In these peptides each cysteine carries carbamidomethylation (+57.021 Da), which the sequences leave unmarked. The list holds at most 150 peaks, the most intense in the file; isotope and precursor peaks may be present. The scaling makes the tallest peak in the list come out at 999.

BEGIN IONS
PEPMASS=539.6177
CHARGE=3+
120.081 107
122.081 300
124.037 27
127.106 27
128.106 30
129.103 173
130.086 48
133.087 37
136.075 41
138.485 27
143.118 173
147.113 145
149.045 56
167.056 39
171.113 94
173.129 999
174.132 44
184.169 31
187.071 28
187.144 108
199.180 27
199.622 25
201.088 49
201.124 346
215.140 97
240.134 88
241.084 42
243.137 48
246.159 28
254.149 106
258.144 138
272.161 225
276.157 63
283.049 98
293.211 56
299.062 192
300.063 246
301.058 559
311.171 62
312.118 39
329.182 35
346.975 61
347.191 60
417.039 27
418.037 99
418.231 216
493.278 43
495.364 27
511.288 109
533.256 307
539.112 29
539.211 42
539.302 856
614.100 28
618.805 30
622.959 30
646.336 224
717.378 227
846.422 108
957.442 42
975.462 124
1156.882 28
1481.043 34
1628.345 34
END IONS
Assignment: SIAVGTIEEALDAAEK [almost certain, 99%]
Chemical formula: C69H117N17O27 | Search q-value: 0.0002
Peaks accounted for: 147.113 (y1), 276.157 (y2), 347.191 (y3), 418.231 (y4), 533.256 (y5), 646.336 (y6), 717.378 (y7), 846.422 (y8), 975.462 (y9), 201.124 (b2), 272.161 (b3), 129.103 (y1-H2O), 130.086 (y1-NH3), 258.144 (y2-H2O), 329.182 (y3-H2O), 254.149 (b3-H2O), 511.288 (b6-H2O), 173.129 (a2), 143.118 (int AV-CO), 171.113 (int AV), 187.071 (int DA), 187.144 (int TI-CO), 201.088 (int EA), 215.140 (int TI), 174.132 (a2+i)

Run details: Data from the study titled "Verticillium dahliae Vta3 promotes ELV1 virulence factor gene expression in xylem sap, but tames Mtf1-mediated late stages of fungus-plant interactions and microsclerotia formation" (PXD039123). The sample was sourced from Verticillium dahliae JR2. Cleavage enzyme: trypsin. The mass spectrometer used for acquisition was Q Exactive HF. The software merged each recognised isotope cluster into one peak at charge 1.